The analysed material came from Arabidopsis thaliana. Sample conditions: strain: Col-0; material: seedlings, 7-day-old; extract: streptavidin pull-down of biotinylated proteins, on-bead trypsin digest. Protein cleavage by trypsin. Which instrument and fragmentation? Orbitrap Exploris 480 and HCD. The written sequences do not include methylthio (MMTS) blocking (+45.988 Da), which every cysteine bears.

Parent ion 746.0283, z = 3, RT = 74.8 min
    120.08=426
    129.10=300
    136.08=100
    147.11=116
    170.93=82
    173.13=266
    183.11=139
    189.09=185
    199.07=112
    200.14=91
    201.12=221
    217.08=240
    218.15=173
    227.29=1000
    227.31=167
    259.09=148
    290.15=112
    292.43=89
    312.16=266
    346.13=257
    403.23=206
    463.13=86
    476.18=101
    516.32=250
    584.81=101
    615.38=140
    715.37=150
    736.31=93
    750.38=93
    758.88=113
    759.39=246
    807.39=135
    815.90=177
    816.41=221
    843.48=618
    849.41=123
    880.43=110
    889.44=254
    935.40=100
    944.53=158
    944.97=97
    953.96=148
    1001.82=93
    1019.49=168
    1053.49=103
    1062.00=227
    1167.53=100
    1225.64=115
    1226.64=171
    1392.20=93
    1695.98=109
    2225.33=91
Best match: LSEEFNSGFGSHTPMVLGQAK (99%)
Modified residues: none
Elemental formula: C98H150N26O32S
Calculated monoisotopic mass: 2235.0630 Da
Error: +0.0 ppm
Bond coverage: 16 of 20
Ion assignments: 843.48 -> y8; 120.08 -> F immonium; 129.10 -> y1-H2O; 312.16 -> b3-H2O; 173.13 -> a2; 346.13 -> internal SEE; 889.44 -> y17^2+; 516.32 -> y5; 217.08 -> internal SE; 1062.00 -> y20^2+; 816.41 -> y16^2+ iso1; 201.12 -> b2; 403.23 -> y4; 189.09 -> internal SE-CO; 815.90 -> y16^2+; 218.15 -> y2; 1226.64 -> y12 iso1; 944.53 -> y9; 715.37 -> y14^2+; 953.96 -> y18^2+; 259.09 -> internal EE; 615.38 -> y6; 183.11 -> b2-H2O; 807.39 -> y16-NH3^2+; 147.11 -> y1; 1225.64 -> y12; 758.88 -> y15^2+; 199.07 -> internal SE-H2O; 880.43 -> y17-H2O^2+; 1053.49 -> y20-NH3^2+; 584.81 -> y11^2+; 944.97 -> y18-H2O^2+; 750.38 -> y15-NH3^2+; 200.14 -> y2-H2O